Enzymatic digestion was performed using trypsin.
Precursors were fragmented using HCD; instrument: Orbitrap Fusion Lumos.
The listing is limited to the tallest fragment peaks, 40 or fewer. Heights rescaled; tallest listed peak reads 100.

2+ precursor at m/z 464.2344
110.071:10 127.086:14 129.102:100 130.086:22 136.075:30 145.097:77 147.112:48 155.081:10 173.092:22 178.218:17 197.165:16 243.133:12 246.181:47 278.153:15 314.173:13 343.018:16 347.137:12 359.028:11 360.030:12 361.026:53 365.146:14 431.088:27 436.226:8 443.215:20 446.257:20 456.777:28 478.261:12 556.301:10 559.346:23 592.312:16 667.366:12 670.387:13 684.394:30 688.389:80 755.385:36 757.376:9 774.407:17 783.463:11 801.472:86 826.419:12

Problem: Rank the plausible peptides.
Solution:
- TAYNSIMK (99%)

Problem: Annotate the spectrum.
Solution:
| m/z | ion |
|---|---|
| 129.102 | y1-H2O+ |
| 130.086 | y1-NH3+ |
| 136.075 | imm. Y |
| 145.097 | a2+ |
| 147.112 | y1+ |
| 155.081 | b2-H2O+ |
| 173.092 | b2+ |
| 278.153 | y2+ |
| 347.137 | internal YNS-H2O |
| 365.146 | internal YNS |
| 478.261 | y4+ |
| 592.312 | y5+ |
| 755.385 | y6+ |
| 826.419 | y7+ |

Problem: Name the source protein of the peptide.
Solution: Uncharacterized protein (I4F81_003583, A0ACC3BU08, Pyropia yezoensis), residues 548 to 555 (other genes whose proteins hold it: 4).

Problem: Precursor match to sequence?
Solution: Theory gives m/z 464.2339; the error is then +1.2 ppm.